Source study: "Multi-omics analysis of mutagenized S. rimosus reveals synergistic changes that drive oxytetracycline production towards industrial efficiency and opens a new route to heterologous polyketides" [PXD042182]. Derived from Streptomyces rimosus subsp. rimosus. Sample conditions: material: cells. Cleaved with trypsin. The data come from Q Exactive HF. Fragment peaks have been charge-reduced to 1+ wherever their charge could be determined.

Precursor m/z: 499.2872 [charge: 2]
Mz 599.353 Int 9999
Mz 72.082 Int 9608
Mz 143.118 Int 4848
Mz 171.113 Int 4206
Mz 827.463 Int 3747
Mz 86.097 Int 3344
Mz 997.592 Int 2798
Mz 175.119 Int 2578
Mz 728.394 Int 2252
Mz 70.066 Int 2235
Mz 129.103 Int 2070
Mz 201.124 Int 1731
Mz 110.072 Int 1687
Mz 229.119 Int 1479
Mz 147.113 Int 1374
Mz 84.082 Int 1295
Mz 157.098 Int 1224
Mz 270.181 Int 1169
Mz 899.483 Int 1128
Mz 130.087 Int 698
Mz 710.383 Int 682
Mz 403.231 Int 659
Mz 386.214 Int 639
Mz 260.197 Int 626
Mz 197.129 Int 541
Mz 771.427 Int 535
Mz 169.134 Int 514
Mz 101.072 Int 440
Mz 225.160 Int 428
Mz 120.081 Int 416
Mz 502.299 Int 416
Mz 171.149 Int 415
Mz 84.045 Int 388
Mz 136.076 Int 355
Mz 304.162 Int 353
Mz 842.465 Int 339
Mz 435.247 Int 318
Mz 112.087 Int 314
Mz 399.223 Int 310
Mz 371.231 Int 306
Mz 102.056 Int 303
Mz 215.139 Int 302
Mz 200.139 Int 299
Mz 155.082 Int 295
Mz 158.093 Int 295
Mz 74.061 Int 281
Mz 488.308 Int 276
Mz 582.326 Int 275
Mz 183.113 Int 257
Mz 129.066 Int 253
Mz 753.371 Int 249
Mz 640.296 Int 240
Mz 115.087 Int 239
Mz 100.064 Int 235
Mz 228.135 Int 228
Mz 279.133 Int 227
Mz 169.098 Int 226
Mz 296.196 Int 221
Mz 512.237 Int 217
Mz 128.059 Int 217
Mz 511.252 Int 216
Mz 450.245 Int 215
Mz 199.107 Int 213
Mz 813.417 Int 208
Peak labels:
- 175.119: y1 +R
- 304.162: y2 +E
- 403.231: y3 +V
- 502.299: y4 +V
- 599.353: y5 +P
- 728.394: y6 +E
- 827.463: y7 +V
- 171.113: b2 +AV
- 270.181: b3 +V
- 399.223: b4 +E
- 158.093: y1-NH3
- 582.326: y5-NH3
- 710.383: y6-H2O
- 143.118: a2
- 371.231: a4
- 169.134: PV-CO internal
- 197.129: PV internal
- 201.124: VE-CO internal
- 229.119: VE internal
- 296.196: PVV internal
- 70.066: P immonium
- 72.082: V immonium
- 84.045: E-H2O immonium
- 102.056: E immonium
- 112.087: R-NH3 immonium
What it could be:
#1 AVVEPVVER	0.99
Mods: none
Chemical formula: C44H76N12O14
Error: -0.5 ppm
Intensity explained: 66%
Bond coverage: 7 of 8
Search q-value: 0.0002
From protein: DUF5304 domain-containing protein (SRIMR7_30370, A0ABY3ZAA6)
Location: 88-96
Taxon: Streptomyces rimosus
Order not fixed by the main ion series: A1-V2